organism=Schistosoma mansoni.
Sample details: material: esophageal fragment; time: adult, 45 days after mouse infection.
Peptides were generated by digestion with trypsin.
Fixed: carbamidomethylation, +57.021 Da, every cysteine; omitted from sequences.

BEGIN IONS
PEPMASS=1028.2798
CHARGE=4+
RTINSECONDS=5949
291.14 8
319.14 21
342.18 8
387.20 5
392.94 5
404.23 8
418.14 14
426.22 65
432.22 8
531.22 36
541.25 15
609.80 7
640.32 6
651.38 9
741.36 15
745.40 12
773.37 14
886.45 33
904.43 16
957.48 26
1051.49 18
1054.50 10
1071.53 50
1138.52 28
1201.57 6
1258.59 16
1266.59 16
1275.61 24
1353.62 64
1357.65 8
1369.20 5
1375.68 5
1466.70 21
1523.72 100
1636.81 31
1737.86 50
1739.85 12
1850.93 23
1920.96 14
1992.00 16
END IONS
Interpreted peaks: 319.14 -> internal NFG; 342.18 -> internal NNL; 418.14 -> b_3; 426.22 -> y_4; 531.22 -> b_4; 541.25 -> y_5; 609.80 -> b_10^2; 640.32 -> y_6; 741.36 -> y_7; 773.37 -> b_6; 886.45 -> b_7; 904.43 -> y_8; 957.48 -> b_8; 1051.49 -> y_9; 1054.50 -> b_9-NH3; 1071.53 -> b_9; 1138.52 -> y_10; 1201.57 -> b_10-NH3; 1258.59 -> b_11-NH3; 1266.59 -> y_11; 1275.61 -> b_11; 1353.62 -> y_12; 1357.65 -> b_12-NH3; 1466.70 -> y_13; 1523.72 -> y_14; 1636.81 -> y_15; 1737.86 -> y_16; 1850.93 -> y_17
First choice: (ac)-M(ox)NNLKNIANFGVIGGGFIGAAAALTLGLSQSFYTVDGGHR, very high, 99%
Monoisotopic mass: 4109.0793 Da; Bonds covered: 22 of 39; Taxon: Schistosoma mansoni; Order not fixed by the main ion series: M1-N3, K5-N6, V12-A23, G37-R40